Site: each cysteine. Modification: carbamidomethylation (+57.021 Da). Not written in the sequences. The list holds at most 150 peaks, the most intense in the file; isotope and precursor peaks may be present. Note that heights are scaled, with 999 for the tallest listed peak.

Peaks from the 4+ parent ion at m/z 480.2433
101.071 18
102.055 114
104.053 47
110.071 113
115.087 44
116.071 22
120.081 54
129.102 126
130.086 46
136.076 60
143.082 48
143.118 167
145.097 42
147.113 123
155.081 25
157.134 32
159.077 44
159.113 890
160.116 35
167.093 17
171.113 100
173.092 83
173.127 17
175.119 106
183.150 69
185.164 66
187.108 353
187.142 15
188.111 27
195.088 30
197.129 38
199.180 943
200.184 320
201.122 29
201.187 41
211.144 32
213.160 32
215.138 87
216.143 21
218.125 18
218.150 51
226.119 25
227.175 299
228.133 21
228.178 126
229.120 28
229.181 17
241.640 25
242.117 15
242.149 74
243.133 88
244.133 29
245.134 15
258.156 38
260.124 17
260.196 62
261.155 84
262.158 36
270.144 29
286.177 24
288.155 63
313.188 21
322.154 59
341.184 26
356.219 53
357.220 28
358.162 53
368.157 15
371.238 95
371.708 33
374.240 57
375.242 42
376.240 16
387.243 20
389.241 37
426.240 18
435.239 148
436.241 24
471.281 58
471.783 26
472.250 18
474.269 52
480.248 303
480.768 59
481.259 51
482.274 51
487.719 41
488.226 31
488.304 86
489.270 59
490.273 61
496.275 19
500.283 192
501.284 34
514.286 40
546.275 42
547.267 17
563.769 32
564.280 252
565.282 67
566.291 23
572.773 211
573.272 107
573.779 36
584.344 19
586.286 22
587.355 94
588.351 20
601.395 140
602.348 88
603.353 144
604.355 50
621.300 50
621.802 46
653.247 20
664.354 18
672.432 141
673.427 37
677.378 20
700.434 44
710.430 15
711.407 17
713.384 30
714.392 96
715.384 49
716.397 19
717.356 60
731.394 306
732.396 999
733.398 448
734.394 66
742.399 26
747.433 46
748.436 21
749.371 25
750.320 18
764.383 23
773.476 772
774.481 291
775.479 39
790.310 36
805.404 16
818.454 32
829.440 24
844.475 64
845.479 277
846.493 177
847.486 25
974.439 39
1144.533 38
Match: AVALHGDHLDDPLEIM(ox)R
Probability: 90%
Molecular formula: C82H132N24O27S | Calculated monoisotopic mass: 1916.9414 Da | Mass error: +1.4 ppm | Precursor neutral mass: 1916.944 Da
Ions assigned:
Imm-E	102.055
Imm-M	104.053
Imm-H	110.071
a2	143.118
b2	171.113
y1	175.119
y3(2+)	218.125
b3	242.149
y2-CH4SO	258.156
y2	322.154
y3-CH4SO	371.238
y3	435.239
y3 isotope	436.241
y4-CH4SO	500.283
y4-CH4SO isotope	501.284
y4-H2O	546.275
b11-H2O(2+)	563.769
y4	564.280
y4 isotope	565.282
y4 2nd isotope	566.291
b11(2+)	572.773
b11(2+) isotope	573.272
b11(2+) 2nd isotope	573.779
b12(2+)	621.300
b12(2+) isotope	621.802
b11	1144.533
Probable second peptide in the scan: IIEIDLNK [z=2] - y1 147.113, b2 227.175, y2 261.155, b3 356.219, y3 374.240, y4 489.270, y5 602.348, y6 731.394, y7 844.475

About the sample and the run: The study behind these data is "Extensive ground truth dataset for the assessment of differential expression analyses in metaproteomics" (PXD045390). Protein digestion was performed with trypsin. The spectra come from Orbitrap Exploris 480, and fragmentation was by HCD.